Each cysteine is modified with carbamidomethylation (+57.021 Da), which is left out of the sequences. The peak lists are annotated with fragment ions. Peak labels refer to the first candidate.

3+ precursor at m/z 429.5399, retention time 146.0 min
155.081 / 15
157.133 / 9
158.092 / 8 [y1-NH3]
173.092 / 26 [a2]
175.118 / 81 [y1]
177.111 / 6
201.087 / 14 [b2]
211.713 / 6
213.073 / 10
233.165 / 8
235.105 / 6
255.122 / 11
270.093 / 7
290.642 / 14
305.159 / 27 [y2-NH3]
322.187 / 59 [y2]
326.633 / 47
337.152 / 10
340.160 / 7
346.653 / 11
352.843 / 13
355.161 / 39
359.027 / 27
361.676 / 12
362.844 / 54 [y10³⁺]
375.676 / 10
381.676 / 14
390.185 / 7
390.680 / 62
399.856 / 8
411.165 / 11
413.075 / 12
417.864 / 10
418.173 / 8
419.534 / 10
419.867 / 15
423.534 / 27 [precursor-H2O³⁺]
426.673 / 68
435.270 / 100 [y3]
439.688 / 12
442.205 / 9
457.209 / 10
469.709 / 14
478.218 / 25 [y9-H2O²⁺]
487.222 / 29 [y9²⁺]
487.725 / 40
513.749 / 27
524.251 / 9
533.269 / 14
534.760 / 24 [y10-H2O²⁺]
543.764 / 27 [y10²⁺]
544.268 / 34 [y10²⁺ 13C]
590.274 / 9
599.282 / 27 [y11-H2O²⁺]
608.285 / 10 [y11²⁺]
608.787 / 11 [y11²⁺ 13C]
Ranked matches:
1) AELGLGASDLFR, carrying a calcium ion in place of two protons (+37.947 Da) at an undetermined site: 90%
Protein match: Aconitate hydratase B (acnB, Q9I2V5)
Residues: 359-370
Taxon: Pseudomonas aeruginosa

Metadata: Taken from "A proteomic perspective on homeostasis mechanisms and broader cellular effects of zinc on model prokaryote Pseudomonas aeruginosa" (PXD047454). Sample species: Pseudomonas aeruginosa PAO1. The protease used was trypsin. Measurements were performed with Q Exactive as the instrument.